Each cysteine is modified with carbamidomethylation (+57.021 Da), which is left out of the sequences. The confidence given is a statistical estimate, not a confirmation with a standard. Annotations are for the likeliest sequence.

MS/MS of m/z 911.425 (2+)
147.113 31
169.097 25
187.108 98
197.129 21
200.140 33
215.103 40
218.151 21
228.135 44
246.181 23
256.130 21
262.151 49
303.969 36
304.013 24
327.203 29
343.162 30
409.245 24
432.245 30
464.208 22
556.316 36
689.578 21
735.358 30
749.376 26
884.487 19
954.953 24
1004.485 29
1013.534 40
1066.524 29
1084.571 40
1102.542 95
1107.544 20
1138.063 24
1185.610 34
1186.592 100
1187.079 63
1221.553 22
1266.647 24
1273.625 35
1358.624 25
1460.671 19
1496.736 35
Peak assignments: 147.113 y1+, 187.108 a2+, 215.103 b2+, 246.181 y2+, 409.245 y3+, 556.316 y4+, 884.487 y7+, 1013.534 y8+, 1084.571 y9+, 1185.610 y10+, 1460.671 y12+
Candidates, best first: {"DVFDCTAENTLFYVK": "99%"}
Modifications: only the fixed ones
Matched intensity: 29%
Cleavages seen: 10 of 14
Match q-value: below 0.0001
Protein match: Purinergic receptor P2Y, G-protein coupled, 12 (P2RY12, Q0IIL0)
Position in protein: 263-277
Order not shown by the fragments: D1-V2, D4-C5, N9-L11
Looks chimeric with: NLVTETVM[+15.9949]QM[+15.9949]LVDVAK, charge 2, m/z 911.97; its peaks: 218.151 y2+, 228.135 b2+, 327.203 b3+, 432.245 y4+, 1066.524 y9+, 1266.647 y11+, 1496.736 y13+

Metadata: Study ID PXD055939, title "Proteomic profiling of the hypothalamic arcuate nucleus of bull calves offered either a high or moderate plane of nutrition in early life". Species sampled: Bos taurus. The study asks how a high versus moderate plane of nutrition from 2 to 12 weeks of age affects the proteome of the hypothalamic arcuate nucleus in dairy bull calves, in the context of earlier reproductive development. Arcuate nucleus tissue was collected at 12 weeks of age from calves in both diet groups and analysed by label-free proteomics, alongside miRNA and mRNA sequencing. Conditions of this sample: material: hypothalamic arcuate nucleus. The digesting enzyme was trypsin. Run on Q Exactive HF, fragmented with HCD.